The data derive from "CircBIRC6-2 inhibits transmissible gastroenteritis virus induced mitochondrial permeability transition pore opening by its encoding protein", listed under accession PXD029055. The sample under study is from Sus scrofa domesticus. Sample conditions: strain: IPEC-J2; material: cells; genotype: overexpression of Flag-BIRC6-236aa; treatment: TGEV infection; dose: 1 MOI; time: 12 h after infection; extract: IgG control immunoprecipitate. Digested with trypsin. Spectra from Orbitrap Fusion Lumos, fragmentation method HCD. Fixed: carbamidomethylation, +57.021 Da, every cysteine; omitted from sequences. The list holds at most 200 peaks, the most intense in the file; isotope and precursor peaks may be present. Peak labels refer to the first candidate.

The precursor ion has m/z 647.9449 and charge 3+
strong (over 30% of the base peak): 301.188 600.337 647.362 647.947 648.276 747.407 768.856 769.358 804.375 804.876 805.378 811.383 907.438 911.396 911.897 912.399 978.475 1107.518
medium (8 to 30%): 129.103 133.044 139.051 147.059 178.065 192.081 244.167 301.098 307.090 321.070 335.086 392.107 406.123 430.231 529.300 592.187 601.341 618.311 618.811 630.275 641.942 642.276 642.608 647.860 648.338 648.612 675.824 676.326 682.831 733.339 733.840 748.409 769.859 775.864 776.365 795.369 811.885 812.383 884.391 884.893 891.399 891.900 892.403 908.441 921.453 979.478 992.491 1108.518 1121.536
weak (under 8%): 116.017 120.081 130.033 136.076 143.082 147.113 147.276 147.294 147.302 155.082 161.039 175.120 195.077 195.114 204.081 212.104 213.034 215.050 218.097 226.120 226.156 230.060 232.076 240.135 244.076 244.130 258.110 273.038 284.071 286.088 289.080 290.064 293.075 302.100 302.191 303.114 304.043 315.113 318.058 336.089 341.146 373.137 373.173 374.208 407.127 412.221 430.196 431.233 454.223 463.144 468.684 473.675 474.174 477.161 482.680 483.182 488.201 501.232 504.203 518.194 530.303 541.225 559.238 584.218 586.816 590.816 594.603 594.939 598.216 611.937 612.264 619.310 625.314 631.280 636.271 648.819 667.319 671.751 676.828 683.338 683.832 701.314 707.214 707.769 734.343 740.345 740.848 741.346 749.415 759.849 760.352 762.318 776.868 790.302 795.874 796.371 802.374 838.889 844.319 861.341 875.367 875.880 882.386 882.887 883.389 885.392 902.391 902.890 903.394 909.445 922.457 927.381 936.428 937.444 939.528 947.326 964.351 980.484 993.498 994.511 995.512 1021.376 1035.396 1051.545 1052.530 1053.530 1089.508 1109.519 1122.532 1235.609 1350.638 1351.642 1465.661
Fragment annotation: nothing assigned
Assignment: unassigned